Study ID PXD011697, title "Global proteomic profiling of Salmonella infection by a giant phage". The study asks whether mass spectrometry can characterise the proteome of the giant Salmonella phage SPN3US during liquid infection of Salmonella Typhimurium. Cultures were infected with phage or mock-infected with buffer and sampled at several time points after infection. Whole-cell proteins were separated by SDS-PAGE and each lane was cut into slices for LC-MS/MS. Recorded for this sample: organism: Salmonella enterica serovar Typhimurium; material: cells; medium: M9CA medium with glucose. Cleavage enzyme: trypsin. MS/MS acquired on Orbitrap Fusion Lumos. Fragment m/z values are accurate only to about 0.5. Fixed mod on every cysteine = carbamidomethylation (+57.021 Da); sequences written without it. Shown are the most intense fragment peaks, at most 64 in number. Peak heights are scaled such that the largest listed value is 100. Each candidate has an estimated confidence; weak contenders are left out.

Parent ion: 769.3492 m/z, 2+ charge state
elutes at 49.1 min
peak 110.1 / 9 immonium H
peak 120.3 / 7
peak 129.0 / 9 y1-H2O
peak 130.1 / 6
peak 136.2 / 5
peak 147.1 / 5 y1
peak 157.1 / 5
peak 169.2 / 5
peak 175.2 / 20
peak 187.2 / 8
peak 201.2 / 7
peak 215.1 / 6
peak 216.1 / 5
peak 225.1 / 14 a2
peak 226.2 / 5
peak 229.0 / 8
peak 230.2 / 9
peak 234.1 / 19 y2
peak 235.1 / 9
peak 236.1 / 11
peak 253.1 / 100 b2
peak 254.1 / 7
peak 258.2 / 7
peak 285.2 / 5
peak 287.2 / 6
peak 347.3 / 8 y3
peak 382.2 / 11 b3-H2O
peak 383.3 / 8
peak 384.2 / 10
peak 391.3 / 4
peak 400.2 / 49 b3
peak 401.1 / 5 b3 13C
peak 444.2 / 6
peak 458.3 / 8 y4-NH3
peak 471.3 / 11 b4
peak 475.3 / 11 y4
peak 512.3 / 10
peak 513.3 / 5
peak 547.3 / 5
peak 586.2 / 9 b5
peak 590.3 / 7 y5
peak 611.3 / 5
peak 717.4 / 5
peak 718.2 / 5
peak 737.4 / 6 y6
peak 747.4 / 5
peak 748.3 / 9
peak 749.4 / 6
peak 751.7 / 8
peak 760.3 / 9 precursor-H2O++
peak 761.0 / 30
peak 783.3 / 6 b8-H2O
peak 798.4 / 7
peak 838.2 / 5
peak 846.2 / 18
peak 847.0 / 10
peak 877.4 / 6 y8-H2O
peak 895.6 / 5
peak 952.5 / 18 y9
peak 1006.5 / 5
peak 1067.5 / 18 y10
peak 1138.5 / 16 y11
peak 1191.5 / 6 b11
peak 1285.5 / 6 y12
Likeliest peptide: DHFAN(deam)GGTFDQISK
Assignment confidence: secure
Modified residues: deamidation on N5
Elemental formula: C67H96N18O24
Calculated monoisotopic mass: 1536.6845 Da
Intensity explained: 54%
Backbone bonds with an ion: 10 of 13
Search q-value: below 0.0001